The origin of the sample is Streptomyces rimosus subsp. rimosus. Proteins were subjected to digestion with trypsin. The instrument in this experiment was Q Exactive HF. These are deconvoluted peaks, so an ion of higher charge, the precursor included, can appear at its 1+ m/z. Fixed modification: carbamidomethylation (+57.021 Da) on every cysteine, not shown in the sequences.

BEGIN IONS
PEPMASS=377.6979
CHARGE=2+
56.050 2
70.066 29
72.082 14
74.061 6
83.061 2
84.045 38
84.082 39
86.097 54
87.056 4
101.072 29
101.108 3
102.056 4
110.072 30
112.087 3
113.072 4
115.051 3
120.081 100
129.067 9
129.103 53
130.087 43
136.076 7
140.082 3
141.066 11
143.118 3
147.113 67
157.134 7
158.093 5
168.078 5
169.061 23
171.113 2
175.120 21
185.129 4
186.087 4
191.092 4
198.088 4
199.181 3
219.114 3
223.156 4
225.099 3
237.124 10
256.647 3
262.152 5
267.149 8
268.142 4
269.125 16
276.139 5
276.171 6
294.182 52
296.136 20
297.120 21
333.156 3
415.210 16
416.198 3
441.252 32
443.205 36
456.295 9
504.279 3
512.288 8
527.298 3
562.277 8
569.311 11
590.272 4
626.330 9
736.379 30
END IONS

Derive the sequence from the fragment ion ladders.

Taking the precursor at m/z 377.6979 with its charge of 2+, we get a neutral mass of 753.381 Da.

y ladder from the C-terminus, baseline water + proton = 19.018:
y1 147.113: +128.095 = K
y2 294.182: +147.069 = F
y3 441.252: +147.070 = F
y4 512.288: +71.036 = A
y5 569.311: +57.023 = G
y6 626.330: +57.019 = G
Gap from the last y ion to MH+: 128.06 = Q

The matched sequence, QGGAFFK, has a theoretical mass of 753.381 Da.

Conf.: very high
Interpreted peaks: y1 at 147.113, y2 at 294.182, y3 at 441.252, y4 at 512.288, y4²⁺ at 256.647, y5 at 569.311, y6 at 626.330, b2 at 186.087, y1-H2O at 129.103, y1-NH3 at 130.087, y2-H2O at 276.171, b2-H2O at 168.078, b2-NH3 at 169.061, b3-H2O at 225.099, b4-H2O at 296.136, b4-NH3 at 297.120, b5-H2O at 443.205, b6-H2O at 590.272, a1 at 101.072, a2 at 158.093, GG-CO internal at 87.056, GG internal at 115.051, GA internal at 129.067, AF internal at 219.114, GGAF internal at 333.156, immonium Q-NH3 at 84.045, immonium K-NH3 at 84.082, immonium K at 101.108, immonium F at 120.081